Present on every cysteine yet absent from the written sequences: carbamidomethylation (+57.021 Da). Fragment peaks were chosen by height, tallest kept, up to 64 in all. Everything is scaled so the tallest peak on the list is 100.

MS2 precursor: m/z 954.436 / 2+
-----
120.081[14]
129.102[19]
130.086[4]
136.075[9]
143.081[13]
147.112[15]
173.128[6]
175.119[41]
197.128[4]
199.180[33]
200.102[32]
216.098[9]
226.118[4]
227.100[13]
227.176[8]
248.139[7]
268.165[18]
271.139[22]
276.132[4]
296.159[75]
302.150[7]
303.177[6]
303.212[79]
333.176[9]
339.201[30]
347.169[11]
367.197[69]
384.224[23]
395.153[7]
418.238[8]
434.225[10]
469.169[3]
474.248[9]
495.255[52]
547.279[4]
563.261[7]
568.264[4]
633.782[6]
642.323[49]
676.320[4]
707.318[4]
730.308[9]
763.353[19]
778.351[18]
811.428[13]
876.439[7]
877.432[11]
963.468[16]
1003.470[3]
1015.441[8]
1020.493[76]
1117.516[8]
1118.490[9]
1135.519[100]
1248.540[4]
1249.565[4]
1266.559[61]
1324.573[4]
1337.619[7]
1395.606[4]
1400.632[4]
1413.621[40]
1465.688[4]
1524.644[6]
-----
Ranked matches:
- [-17.0265]-QGPELGSQLGLDGGPGDGDR | 0.90
Mods: cyclisation to pyroglutamate on the N-terminus | Chemical formula: C78H122N24O32 | Intensity explained: 7% | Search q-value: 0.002 | Organism: Mus musculus | Observed mass: 1906.857 Da | Stretches of unproven order: Q1-E4, G6-L9, G10-D12, G13-D17, G18-D19
Peak identities:
-----
120.081[14] ?
129.102[19] ?
130.086[4] ?
136.075[9] ?
143.081[13] ?
147.112[15] ?
173.128[6] ?
175.119[41] y1
197.128[4] ?
199.180[33] ?
200.102[32] ?
216.098[9] ?
226.118[4] ?
227.100[13] ?
227.176[8] ?
248.139[7] ?
268.165[18] ?
271.139[22] ?
276.132[4] ?
296.159[75] ?
302.150[7] ?
303.177[6] ?
303.212[79] ?
333.176[9] ?
339.201[30] ?
347.169[11] y3
367.197[69] ?
384.224[23] ?
395.153[7] b4
418.238[8] ?
434.225[10] ?
469.169[3] ?
474.248[9] ?
495.255[52] ?
547.279[4] ?
563.261[7] ?
568.264[4] ?
633.782[6] ?
642.323[49] ?
676.320[4] ?
707.318[4] ?
730.308[9] y8
763.353[19] ?
778.351[18] ?
811.428[13] ?
876.439[7] ?
877.432[11] ?
963.468[16] ?
1003.470[3] ?
1015.441[8] y11
1020.493[76] ?
1117.516[8] ?
1118.490[9] ?
1135.519[100] ?
1248.540[4] ?
1249.565[4] ?
1266.559[61] ?
1324.573[4] ?
1337.619[7] ?
1395.606[4] ?
1400.632[4] y15
1413.621[40] ?
1465.688[4] ?
1524.644[6] ?
-----

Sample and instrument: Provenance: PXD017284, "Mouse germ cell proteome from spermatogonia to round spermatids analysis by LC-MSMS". Source species: Mus musculus. Sample details: material: male germ cells; fraction: fraction 1. Proteins were cut into peptides with trypsin. Instrument: Q Exactive HF (fragmentation by HCD).